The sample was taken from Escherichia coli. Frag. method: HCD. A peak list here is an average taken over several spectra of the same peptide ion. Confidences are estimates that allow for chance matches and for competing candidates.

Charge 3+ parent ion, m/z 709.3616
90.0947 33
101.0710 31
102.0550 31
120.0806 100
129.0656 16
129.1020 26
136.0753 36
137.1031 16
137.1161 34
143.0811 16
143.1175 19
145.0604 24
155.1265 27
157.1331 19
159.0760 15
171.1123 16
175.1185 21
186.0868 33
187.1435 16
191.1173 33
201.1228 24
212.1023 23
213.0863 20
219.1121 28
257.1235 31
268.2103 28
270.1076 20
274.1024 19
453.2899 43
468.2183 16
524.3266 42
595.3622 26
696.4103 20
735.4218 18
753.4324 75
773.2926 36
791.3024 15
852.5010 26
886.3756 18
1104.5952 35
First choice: SGETEDATIADLAVGTAAGQIK(+8.01) [99%]
PTMs: a heavy SILAC label on K22 | Formula: C82[13C]6H148N22[15N]2O36 | Monoisotopic mass: 2125.0630 Da | Bond coverage: 11 of 21 | Source protein: Enolase (eno, P0A6P9) | Position in protein: 372-393 | Protein's organism: Escherichia coli | Stretches of unproven order: S1-G2, T4-T8, I9-A13, G19-Q20
Annotated peaks:
* 101.0710 = imm Q
* 102.0550 = imm E
* 137.1161 = y1-H2O
* 145.0604 = b2
* 155.1265 = y1
* 257.1235 = int(AGQ)
* 268.2103 = y2
* 274.1024 = b3
* 453.2899 = y4
* 524.3266 = y5
* 595.3622 = y6
* 696.4103 = y7
* 735.4218 = y8-H2O
* 753.4324 = y8
* 773.2926 = b8-H2O
* 791.3024 = b8
* 852.5010 = y9
* 886.3756 = b9-H2O